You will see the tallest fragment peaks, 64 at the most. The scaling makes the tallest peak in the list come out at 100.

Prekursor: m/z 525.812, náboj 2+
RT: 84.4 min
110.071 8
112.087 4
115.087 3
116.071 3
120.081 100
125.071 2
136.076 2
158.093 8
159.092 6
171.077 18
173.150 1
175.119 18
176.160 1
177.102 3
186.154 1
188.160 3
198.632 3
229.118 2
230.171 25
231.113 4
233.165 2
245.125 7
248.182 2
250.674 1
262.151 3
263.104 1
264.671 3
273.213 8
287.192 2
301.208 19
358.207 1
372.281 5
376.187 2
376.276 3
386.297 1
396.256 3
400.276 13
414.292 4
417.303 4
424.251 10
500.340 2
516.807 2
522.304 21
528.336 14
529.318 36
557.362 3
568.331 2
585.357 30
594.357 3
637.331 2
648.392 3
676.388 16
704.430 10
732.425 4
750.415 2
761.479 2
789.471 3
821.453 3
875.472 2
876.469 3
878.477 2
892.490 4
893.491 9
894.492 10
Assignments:
y1	175.119
y2	262.151
y4	522.304
y5	637.331
y6	750.415
b1	301.208
b2	414.292
b3	529.318
b4	676.388
b5	789.471
y1-NH3	158.093
y2-NH3	245.125
y3-NH3	358.207
a1	273.213
a2	386.297
a4	648.392
a5	761.479
prec-H2O^2	516.807
int. LD	229.118
int. DF	263.104
int. LDF	376.187
imm(R-NH3)	112.087
imm(F)	120.081
cleaved tag	230.171
Best hit: (+229.16)-ALDFLSR [0.99]
Elemental formula: C45[13C]4H80N11[15N]O13 | Calculated monoisotopic mass: 1049.6072 Da | Explained intensity: 58% | Source protein: Breast cancer type 2 susceptibility protein (BRCA2, P51587) | Location: 3270-3276 | Residues whose order the peaks leave open: none

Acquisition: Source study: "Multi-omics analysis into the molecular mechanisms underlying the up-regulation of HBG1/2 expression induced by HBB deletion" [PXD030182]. Sample: Homo sapiens. Recorded for this sample: strain: HUDEP2; material: cells; mixed conditions: wild type and HBB knockout. Enzyme: trypsin. The instrument was LTQ Orbitrap, and the fragmentation method was HCD.